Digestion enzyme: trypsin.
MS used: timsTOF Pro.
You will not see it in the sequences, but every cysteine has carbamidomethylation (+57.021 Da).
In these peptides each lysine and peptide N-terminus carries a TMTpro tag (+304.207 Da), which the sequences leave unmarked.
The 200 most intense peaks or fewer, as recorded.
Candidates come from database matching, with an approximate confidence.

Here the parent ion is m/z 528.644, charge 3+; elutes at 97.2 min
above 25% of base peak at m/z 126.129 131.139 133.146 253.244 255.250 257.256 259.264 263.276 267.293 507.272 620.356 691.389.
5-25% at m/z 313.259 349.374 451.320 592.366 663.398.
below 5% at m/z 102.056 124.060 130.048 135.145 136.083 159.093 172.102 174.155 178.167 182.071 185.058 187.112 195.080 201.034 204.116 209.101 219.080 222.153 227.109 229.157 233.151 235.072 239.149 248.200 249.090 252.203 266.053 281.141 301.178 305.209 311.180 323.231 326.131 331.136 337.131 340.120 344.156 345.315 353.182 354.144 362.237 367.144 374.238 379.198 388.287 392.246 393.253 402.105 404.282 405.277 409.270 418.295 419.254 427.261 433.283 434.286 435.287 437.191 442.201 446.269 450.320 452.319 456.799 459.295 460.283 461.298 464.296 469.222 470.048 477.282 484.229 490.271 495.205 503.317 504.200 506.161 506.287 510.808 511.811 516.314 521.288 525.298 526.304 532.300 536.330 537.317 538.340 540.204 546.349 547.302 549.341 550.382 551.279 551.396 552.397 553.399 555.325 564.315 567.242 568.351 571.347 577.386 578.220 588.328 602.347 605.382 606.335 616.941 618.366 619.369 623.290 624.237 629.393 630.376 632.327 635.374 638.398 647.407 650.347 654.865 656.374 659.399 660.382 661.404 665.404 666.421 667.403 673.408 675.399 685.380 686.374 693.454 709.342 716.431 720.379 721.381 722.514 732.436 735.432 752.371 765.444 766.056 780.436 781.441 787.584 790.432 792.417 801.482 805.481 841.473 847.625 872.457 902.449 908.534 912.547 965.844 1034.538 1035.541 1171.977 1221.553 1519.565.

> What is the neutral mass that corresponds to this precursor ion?
1582.910 Da, where the mass equals 3 times (m/z − 1.00728).

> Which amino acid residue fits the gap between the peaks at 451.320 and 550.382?
Gap of 99.062 observed, consistent with residue mass 99.068 for valine (V).

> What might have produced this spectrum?
SDIAIDDVK [near certain]

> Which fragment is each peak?
| m/z | ion |
|---|---|
| 126.129 | reporter |
| 131.139 | reporter |
| 133.146 | reporter |
| 135.145 | reporter |
| 392.246 | b1+ |
| 393.253 | b1+ iso1 |
| 451.320 | y1+ |
| 452.319 | y1+ iso1 |
| 507.272 | b2+ |
| 550.382 | y2+ |
| 588.328 | y8-NH3++ |
| 592.366 | a3+ |
| 602.347 | b3-H2O+ |
| 620.356 | b3+ |
| 647.407 | y3-H2O+ |
| 663.398 | a4+ |
| 665.404 | y3+ |
| 691.389 | b4+ |
| 780.436 | y4+ |
| 781.441 | y4+ iso1 |
| 1034.538 | b7+ |
| 1035.541 | b7+ iso1 |

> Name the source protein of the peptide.
MAM domain-containing protein 2 (Mamdc2, A0A9J7JCN3), residues 650 to 658; number of other genes with the same peptide: 1.

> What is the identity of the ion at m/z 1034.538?
It is b7+ at m/z 1034.538: the first 7 residues (SDIAIDD), charge 1+.